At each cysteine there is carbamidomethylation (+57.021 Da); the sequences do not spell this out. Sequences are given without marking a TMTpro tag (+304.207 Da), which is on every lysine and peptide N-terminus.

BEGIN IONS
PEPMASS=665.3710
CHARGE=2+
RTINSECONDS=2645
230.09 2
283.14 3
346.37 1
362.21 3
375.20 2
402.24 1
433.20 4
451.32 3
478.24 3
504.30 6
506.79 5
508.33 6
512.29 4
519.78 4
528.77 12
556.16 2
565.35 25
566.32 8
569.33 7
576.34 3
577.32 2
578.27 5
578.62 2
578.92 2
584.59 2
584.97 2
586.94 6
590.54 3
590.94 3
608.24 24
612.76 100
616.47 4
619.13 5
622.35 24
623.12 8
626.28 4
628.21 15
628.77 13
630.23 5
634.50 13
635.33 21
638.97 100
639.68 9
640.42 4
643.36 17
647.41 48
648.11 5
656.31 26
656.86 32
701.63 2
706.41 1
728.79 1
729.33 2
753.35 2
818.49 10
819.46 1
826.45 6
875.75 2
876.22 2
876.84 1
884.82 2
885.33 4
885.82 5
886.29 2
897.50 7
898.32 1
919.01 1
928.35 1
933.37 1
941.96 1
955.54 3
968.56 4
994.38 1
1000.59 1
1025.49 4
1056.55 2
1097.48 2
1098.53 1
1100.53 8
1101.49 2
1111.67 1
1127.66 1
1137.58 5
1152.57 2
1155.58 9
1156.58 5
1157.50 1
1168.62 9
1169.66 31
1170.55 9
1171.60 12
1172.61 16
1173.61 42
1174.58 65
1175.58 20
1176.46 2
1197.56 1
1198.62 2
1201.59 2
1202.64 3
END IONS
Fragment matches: b1 (362.21); b2 (433.20); b3 (504.30); y4 (512.29); b7++ (528.77); y5-H2O (622.35); y5 (640.42); precursor-H2O++ (656.31); b5 (818.49); b5 13C (819.46); y6 (826.45); y7 (897.50); y7 13C (898.32); b6 (955.54); y8 (968.56); b7 (1056.55); b8-H2O (1137.58); b8 (1155.58); b8 13C (1156.58)
Candidate: GAAWQHTVR, probability 0.99
Modifications: only the fixed ones; Error: +0.0 ppm; Matched intensity: 15%; Bonds covered: 8 of 8; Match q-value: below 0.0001; Source protein: Xylulose kinase (xylB, A0A291Q227); Residues: 397-405; Order not shown by the fragments: none

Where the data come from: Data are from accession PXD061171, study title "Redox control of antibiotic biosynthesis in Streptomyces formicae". Sample organism: Streptomyces formicae. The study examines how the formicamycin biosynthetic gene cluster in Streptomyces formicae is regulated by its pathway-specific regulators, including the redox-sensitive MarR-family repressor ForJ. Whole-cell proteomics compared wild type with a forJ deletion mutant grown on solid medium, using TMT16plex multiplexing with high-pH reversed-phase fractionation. The sample: material: whole-cell biomass; medium: SFM agar; time: 5 days growth. Proteins were subjected to digestion with trypsin. Instrument = Orbitrap Eclipse; fragmentation = CID. Fragments were measured at unit resolution, so match them within 0.5 m/z.